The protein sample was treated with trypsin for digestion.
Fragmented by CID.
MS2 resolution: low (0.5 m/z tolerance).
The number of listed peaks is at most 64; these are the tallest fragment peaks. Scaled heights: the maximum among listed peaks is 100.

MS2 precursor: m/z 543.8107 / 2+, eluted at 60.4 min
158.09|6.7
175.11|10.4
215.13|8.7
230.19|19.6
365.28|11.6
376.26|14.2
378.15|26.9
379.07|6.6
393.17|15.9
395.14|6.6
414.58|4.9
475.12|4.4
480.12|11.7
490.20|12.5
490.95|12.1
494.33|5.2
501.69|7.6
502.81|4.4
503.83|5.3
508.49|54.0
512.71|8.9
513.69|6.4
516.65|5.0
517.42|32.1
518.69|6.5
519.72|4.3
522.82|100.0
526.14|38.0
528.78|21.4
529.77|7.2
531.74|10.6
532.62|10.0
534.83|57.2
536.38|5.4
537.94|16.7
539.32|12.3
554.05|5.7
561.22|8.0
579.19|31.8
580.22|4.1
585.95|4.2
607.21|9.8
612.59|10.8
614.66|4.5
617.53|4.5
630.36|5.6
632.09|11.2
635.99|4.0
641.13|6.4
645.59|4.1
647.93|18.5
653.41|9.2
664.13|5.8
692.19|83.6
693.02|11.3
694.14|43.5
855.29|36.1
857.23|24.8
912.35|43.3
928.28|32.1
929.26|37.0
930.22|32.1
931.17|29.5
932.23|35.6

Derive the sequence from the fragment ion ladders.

Neutral mass 1085.607 Da (precursor m/z 543.8107, 2+).

The y-ion series, read from the C-terminus, with a start of 19.018 (water plus a proton):
y1 175.11: +156.09 = R
y3 395.14: +220.03 = perhaps G + Y (order unknown)
y4 508.49: +113.35 = L/I
y5 607.21: +98.72 = V
y6 694.14: +86.93 = S
Spacing between the final y ion and MH+: 392.47 = Y with the terminal +229.16

From the N-terminus, the b series, with one proton (1.007) as its origin:
b1 393.17: +392.16 = Y with the terminal +229.16
b2 480.12: +86.95 = S
b3 579.19: +99.07 = V
b4 692.19: +113.00 = L/I
b5 855.29: +163.10 = Y
b6 912.35: +57.06 = G
From the final b ion to the full peptide (MH+, water subtracted): 156.25 = R

We match the spectrum to (+229.16)-YSVIYGR, calculated mass 1085.607 Da. Caveat: nothing in these steps tells L from I.

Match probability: 99%
Peak identities: 692.19 -> b4, 534.83 -> parent-H2O++, 508.49 -> y4, 694.14 -> y6, 912.35 -> b6, 855.29 -> b5, 579.19 -> b3, 393.17 -> b1, 480.12 -> b2, 365.28 -> a1, 693.02 -> b4 iso1, 175.11 -> y1, 607.21 -> y5, 561.22 -> b3-H2O, 158.09 -> y1-NH3, 395.14 -> y3, 580.22 -> b3 iso1